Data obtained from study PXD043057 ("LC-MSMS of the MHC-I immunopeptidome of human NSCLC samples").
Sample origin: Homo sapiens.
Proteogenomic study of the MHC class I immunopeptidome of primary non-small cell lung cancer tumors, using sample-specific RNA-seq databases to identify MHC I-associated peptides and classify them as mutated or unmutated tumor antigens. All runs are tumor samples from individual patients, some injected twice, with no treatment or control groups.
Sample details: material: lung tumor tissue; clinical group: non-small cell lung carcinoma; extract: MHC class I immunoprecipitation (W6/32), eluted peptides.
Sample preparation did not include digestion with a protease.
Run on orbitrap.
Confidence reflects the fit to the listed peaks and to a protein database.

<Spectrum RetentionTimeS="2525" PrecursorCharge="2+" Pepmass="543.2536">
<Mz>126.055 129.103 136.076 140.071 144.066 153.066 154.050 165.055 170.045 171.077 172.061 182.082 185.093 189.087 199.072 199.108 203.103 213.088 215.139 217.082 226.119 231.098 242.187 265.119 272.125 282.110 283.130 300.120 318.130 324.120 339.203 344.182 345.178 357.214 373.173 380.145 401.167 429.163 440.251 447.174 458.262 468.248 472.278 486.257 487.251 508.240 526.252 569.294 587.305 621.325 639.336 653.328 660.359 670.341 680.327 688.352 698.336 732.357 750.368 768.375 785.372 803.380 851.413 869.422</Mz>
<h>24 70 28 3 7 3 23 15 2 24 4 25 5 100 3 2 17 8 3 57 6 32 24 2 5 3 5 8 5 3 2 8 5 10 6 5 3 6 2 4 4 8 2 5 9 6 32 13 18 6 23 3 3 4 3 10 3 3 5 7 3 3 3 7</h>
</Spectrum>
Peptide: SETELKDTY - 0.99
Modified residues: none | Chemical formula: C46H72N10O20 | Monoisotopic mass: 1084.4924 Da | Matched intensity: 63% | Taxon: Homo sapiens | Measured neutral mass: 1084.493 Da | Order not shown by the fragments: S1-E2
Fragment assignments: 182.082 -> y1; 283.130 -> y2; 526.252 -> y4; 639.336 -> y5; 768.375 -> y6; 869.422 -> y7; 217.082 -> b2; 318.130 -> b3; 447.174 -> b4; 688.352 -> b6; 803.380 -> b7; 265.119 -> y2-H2O; 380.145 -> y3-H2O; 508.240 -> y4-H2O; 621.325 -> y5-H2O; 750.368 -> y6-H2O; 851.413 -> y7-H2O; 199.072 -> b2-H2O; 300.120 -> b3-H2O; 429.163 -> b4-H2O; 670.341 -> b6-H2O; 785.372 -> b7-H2O; 189.087 -> a2; 660.359 -> a6; 203.103 -> int(ET-CO); 213.088 -> int(ET-H2O); 231.098 -> int(ET); 242.187 -> int(LK); 344.182 -> int(TEL); 345.178 -> int(KDT); 357.214 -> int(LKD); 458.262 -> int(LKDT); 472.278 -> int(TELK); 486.257 -> int(ELKD); 136.076 -> immonium Y